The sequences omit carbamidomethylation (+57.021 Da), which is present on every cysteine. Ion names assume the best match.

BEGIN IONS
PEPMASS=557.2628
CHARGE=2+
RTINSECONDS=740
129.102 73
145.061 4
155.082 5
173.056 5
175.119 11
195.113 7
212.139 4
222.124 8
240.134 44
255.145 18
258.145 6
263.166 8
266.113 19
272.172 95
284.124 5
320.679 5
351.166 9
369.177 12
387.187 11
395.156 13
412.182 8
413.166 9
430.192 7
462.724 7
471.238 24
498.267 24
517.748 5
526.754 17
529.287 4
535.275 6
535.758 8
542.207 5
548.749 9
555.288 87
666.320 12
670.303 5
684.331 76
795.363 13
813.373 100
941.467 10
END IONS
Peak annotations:
175.119 → y1
272.172 → y2
498.267 → y4
555.288 → y5
684.331 → y6
813.373 → y7
941.467 → y8
471.238 → y8(2+)
173.056 → b1
430.192 → b3
255.145 → y2-NH3
666.320 → y6-H2O
795.363 → y7-H2O
462.724 → y8-NH3(2+)
284.124 → b2-NH3
412.182 → b3-H2O
413.166 → b3-NH3
542.207 → b4-NH3
145.061 → a1
548.749 → precursor-NH3(2+)
155.082 → internal GP
240.134 → internal KE-H2O
258.145 → internal KE
369.177 → internal KEE-H2O
387.187 → internal KEE
Peptide call: [Carbamyl]-EKEEGPEPR 0.99
Modified residues: carbamylation on the N-terminus | Molecular formula: C45H72N14O19 | Calculated mass: 1112.5098 Da | Precursor error: +1.1 ppm | Backbone bonds with an ion: 7 of 8 | Species: Homo sapiens | Measured neutral mass: 1112.511 Da | Order not fixed by the main ion series: P6-E7

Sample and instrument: The sample comes from Homo sapiens. Experimental condition: clinical group: histologically normal; time: adult; material: CD4+ T cells; extract: basic reversed-phase peptide fractionation; method: basic reversed-phase fractionation, LTQ Orbitrap Elite; fraction: 18. Digest: trypsin. Fragmentation type: HCD.